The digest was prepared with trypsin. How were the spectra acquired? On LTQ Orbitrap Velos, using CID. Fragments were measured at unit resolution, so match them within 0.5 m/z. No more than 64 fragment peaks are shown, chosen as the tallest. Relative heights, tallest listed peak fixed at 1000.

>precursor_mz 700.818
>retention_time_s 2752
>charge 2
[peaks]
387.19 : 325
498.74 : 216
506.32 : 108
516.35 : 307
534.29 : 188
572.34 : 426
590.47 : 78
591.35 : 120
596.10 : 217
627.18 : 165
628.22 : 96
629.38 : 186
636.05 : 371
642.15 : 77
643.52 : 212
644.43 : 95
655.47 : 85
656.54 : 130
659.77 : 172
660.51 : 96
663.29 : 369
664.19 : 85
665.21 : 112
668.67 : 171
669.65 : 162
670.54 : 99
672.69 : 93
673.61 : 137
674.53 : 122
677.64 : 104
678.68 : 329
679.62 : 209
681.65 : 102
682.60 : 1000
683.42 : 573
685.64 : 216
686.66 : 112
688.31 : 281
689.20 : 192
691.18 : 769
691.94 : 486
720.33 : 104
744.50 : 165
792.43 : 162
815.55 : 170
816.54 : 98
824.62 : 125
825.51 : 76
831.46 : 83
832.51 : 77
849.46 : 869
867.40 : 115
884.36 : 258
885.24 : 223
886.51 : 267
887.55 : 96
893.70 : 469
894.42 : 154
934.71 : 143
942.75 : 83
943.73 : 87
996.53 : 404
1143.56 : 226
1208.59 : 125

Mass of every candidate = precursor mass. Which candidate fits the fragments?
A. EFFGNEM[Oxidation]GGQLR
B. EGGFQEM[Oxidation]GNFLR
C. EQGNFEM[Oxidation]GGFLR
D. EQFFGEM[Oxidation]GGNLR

D.

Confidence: 0.99
Fragment assignments: 849.46 (y8); 572.34 (y10 2+); 996.53 (y9); 663.29 (y6); 387.19 (b3-H2O); 516.35 (y5); 1143.56 (y10); 498.74 (y9 2+); 534.29 (b4-H2O); 792.43 (y7); 1208.59 (b11-H2O); 591.35 (b5-H2O); 867.40 (b7-H2O); 720.33 (b6-H2O); 664.19 (y6 13C); 831.46 (y8-H2O)